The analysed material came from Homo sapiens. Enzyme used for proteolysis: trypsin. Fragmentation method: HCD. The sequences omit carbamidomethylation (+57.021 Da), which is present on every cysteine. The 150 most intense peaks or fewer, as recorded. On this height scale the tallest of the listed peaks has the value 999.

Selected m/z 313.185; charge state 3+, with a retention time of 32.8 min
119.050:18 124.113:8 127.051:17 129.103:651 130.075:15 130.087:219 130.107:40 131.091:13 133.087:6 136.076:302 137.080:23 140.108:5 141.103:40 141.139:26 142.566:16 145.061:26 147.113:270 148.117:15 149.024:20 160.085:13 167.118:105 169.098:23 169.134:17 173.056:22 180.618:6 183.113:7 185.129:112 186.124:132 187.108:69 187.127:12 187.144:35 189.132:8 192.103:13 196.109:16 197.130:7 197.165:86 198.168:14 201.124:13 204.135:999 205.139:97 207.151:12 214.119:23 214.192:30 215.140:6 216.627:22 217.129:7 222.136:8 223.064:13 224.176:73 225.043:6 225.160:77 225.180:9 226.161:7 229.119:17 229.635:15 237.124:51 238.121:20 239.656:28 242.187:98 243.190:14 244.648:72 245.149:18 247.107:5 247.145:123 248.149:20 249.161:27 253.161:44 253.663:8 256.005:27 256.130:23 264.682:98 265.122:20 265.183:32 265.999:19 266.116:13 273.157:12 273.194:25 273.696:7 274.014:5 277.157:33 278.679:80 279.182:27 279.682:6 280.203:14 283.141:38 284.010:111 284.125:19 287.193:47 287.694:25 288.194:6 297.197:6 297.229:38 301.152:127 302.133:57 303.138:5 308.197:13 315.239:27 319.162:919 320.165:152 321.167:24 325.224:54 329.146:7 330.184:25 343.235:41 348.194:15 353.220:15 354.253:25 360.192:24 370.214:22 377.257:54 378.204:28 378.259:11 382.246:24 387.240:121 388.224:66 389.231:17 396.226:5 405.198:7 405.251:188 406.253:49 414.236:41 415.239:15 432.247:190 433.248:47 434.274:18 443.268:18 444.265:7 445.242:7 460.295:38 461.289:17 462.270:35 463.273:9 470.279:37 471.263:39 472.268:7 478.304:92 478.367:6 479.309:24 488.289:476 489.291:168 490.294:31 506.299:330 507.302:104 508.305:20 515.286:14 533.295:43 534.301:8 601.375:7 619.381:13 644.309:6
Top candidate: KLYTLDGK
Estimated confidence: 99%
PTMs: none
Monoisotopic mass: 936.5280 Da
Intensity explained: 76%
Bond coverage: 6 of 7
Neutral mass: 936.533 Da
Residues the ladder does not order: K1-L2
Identified fragments: 147.113 (y1) | 204.135 (y2) | 319.162 (y3) | 160.085 (y3^2) | 432.247 (y4) | 216.627 (y4^2) | 533.295 (y5) | 242.187 (b2) | 405.251 (b3) | 506.299 (b4) | 619.381 (b5) | 129.103 (y1-H2O) | 130.087 (y1-NH3) | 186.124 (y2-H2O) | 187.108 (y2-NH3) | 301.152 (y3-H2O) | 302.133 (y3-NH3) | 414.236 (y4-H2O) | 515.286 (y5-H2O) | 224.176 (b2-H2O) | 225.160 (b2-NH3) | 387.240 (b3-H2O) | 388.224 (b3-NH3) | 488.289 (b4-H2O) | 244.648 (b4-H2O^2) | 601.375 (b5-H2O) | 214.192 (a2) | 377.257 (a3) | 478.304 (a4) | 145.061 (internal DG-CO) | 173.056 (internal DG) | 187.144 (internal TL-CO) | 197.130 (internal TL-H2O) | 201.124 (internal LD-CO) | 215.140 (internal TL) | 229.119 (internal LD) | 249.161 (internal LY-CO) | 277.157 (internal LY) | 360.192 (internal LYT-H2O) | 378.204 (internal LYT) | 136.076 (imm Y) | 130.107 (y1-H2O iso1) | 131.091 (y1-NH3 iso1) | 137.080 (imm Y iso1) | 148.117 (y1 iso1) | 187.127 (y2-H2O iso1) | 205.139 (y2 iso1) | 217.129 (y4^2 iso1) | 225.180 (b2-H2O iso1) | 226.161 (b2-NH3 iso1) | 243.190 (b2 iso1) | 245.149 (b4-H2O^2 iso1) | 303.138 (y3-NH3 iso1) | 320.165 (y3 iso1) | 321.167 (y3 iso2) | 378.259 (a3 iso1) | 389.231 (b3-NH3 iso1) | 406.253 (b3 iso1) | 415.239 (y4-H2O iso1) | 433.248 (y4 iso1) | 479.309 (a4 iso1) | 489.291 (b4-H2O iso1) | 490.294 (b4-H2O iso2) | 507.302 (b4 iso1) | 508.305 (b4 iso2) | 534.301 (y5 iso1)